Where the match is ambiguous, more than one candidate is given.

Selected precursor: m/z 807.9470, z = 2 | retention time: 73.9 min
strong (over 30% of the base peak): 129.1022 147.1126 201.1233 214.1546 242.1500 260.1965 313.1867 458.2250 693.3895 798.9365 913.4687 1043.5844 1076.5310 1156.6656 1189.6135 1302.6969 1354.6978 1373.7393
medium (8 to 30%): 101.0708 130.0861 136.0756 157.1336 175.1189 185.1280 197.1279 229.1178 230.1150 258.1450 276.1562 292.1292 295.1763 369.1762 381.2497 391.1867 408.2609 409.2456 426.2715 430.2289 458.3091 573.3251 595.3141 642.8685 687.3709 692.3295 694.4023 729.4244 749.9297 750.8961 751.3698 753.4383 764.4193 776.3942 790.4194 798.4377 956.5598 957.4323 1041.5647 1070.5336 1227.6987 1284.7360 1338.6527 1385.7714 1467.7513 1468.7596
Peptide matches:
1. QIAILYC[Carbamidomethyl]GTHGLLR (confidence 0.90)
Modified residues: carbamidomethylation on C7
Formula: C72H119N21O19S
Theoretical neutral mass: 1613.8712 Da
Backbone bonds with an ion: 8 of 13
Organism: Bacteroides intestinalis
Precursor neutral mass: 1613.879 Da
Residues the ladder does not order: Q1-I2, G8-H10, G11-L13
Ion assignments: 1076.5310 -> y9 | 1189.6135 -> y10 | 798.9365 -> precursor-H2O^2 | 1373.7393 -> y12 | 913.4687 -> y8 | 214.1546 -> a2 | 313.1867 -> b3 | 242.1500 -> b2 | 1302.6969 -> y11 | 753.4383 -> y7 | 426.2715 -> b4 | 136.0756 -> immonium Y | 409.2456 -> b4-NH3 | 687.3709 -> y12^2 | 185.1280 -> int IA | 175.1189 -> y1 | 295.1763 -> b3-H2O | 595.3141 -> y10^2 | 101.0708 -> a1 | 157.1336 -> int IA-CO | 458.3091 -> y4 | 408.2609 -> b4-H2O
Likely co-fragmented peptide: DLTGAISNIRPTDLK/2 at m/z 807.45, with 147.1126 -> y1 | 229.1178 -> b2 | 260.1965 -> y2 | 458.2250 -> b5 | 573.3251 -> y5 | 729.4244 -> y6 | 1041.5647 -> b10 | 1043.5844 -> y9 | 1156.6656 -> y10 | 1227.6987 -> y11 | 1284.7360 -> y12 | 1354.6978 -> b13 | 1385.7714 -> y13

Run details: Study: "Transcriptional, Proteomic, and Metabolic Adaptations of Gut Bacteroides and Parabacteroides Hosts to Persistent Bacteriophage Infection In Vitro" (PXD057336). Cleaved with trypsin. The mass spectrometer used was Orbitrap Exploris 480, with HCD as the fragmentation method.